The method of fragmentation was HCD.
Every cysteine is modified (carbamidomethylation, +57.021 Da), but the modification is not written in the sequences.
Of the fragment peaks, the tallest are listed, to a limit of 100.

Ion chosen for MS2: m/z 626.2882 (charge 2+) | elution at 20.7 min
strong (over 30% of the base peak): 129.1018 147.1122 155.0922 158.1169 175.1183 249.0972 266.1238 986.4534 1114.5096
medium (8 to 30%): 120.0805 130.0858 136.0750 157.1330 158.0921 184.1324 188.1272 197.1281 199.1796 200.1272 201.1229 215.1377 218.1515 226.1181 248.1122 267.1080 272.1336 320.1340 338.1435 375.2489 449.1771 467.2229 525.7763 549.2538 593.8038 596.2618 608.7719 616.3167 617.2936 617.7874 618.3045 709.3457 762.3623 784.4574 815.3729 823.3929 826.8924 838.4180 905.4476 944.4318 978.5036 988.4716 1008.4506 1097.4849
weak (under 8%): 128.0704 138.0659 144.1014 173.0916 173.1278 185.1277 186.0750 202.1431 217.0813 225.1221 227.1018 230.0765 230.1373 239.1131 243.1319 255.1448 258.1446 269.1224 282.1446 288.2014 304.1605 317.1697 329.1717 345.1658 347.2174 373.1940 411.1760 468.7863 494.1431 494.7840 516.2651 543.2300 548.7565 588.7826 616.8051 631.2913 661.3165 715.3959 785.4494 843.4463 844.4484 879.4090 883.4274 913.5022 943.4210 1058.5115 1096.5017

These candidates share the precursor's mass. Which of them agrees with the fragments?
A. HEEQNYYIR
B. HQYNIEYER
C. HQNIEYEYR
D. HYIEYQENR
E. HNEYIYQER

B
The counts of b and y ions that match are 4 for A, 10 for B, 5 for C, 3 for D and 3 for E.

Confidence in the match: 99%
Peaks accounted for: y1 175.1183, y2 304.1605, y3 467.2229, y4 596.2618, y5 709.3457, y6 823.3929, y7 986.4534, y8 1114.5096, b2 266.1238, b4 543.2300, y1-NH3 158.0921, y8-H2O 1096.5017, y8-NH3 1097.4849, y8-H2O++ 548.7565, b2-H2O 248.1122, b2-NH3 249.0972, b3-H2O 411.1760, Y immonium 136.0750